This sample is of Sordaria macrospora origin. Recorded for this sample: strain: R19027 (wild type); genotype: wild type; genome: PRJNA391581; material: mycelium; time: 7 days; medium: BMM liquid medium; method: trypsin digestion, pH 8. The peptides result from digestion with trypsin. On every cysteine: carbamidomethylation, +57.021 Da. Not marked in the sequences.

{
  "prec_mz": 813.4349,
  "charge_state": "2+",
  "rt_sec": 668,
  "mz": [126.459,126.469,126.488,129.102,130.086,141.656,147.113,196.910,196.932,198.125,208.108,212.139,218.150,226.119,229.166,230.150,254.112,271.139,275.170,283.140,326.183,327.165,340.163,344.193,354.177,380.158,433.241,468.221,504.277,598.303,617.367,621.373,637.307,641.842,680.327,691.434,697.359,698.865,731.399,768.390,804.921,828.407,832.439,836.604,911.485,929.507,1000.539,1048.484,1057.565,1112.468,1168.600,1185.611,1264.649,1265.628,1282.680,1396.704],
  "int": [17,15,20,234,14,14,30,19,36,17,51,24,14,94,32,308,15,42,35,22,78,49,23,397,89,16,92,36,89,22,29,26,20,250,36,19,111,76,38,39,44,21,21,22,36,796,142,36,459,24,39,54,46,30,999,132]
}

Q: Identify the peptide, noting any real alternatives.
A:
  TKNPQGAPTNLAGTGAK [99%]

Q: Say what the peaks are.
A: y14 at 1282.680 | y10 at 929.507 | y12 at 1057.565 | b3 at 344.193 | b2 at 230.150 | y14++ at 641.842 | y1-H2O at 129.102 | y11 at 1000.539 | y15 at 1396.704 | b7 at 697.359 | int. PQ at 226.119 | y5 at 433.241 | y6 at 504.277 | int. PQGA at 354.177 | b3-H2O at 326.183 | y15++ at 698.865 | y13 at 1185.611 | b3-NH3 at 327.165 | y14-H2O at 1264.649 | p-NH3++ at 804.921 | y13-NH3 at 1168.600 | y8 at 731.399 | y10-H2O at 911.485 | b7-NH3 at 680.327 | y3 at 275.170 | y1 at 147.113 | y7 at 617.367 | b2-H2O at 212.139 | int. NPQ at 340.163 | int. PQG at 283.140 | int. PQ-CO at 198.125 | y1-NH3 at 130.086 | y2 at 218.150